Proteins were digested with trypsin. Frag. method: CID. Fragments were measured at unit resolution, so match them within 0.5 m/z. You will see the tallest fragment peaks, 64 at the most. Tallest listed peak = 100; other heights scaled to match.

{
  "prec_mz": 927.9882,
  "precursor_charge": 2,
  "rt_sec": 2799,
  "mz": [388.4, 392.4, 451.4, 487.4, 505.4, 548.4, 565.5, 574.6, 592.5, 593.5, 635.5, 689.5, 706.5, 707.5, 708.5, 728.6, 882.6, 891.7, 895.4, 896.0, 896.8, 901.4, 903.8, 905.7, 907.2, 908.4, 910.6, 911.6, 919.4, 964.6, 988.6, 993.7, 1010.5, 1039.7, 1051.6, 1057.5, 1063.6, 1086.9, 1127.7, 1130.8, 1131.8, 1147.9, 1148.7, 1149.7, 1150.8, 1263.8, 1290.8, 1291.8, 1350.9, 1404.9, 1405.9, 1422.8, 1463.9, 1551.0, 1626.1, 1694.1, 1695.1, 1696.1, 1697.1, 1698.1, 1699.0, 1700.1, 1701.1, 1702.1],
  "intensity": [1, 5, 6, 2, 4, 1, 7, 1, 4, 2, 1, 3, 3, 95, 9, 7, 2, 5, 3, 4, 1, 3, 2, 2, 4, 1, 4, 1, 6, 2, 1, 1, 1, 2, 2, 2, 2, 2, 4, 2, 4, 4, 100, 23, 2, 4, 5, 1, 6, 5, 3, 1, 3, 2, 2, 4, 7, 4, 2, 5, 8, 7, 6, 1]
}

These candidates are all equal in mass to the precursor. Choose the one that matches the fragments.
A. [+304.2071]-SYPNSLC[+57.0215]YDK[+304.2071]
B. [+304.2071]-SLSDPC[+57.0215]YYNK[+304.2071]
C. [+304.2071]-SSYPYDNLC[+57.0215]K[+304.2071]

B, that is, [+304.2071]-SLSDPC[+57.0215]YYNK[+304.2071]. Number of matched b and y ions: 4 for A, 18 for B and 5 for C.

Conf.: near certain
Peaks accounted for: 1148.7 y6 | 707.5 b4 | 1149.7 y6 iso1 | 708.5 b4 iso1 | 728.6 y3 | 565.5 y2 | 919.4 p-H2O^2 | 451.4 y1 | 1350.9 y8 | 1290.8 b8 | 891.7 y4 | 392.4 b1 | 1404.9 b9 | 1263.8 y7 | 1131.8 y6-NH3 | 592.5 b3 | 1127.7 b7 | 505.4 b2 | 1463.9 y9 | 689.5 b4-H2O | 1405.9 b9 iso1 | 964.6 b6 | 593.5 b3 iso1 | 1291.8 b8 iso1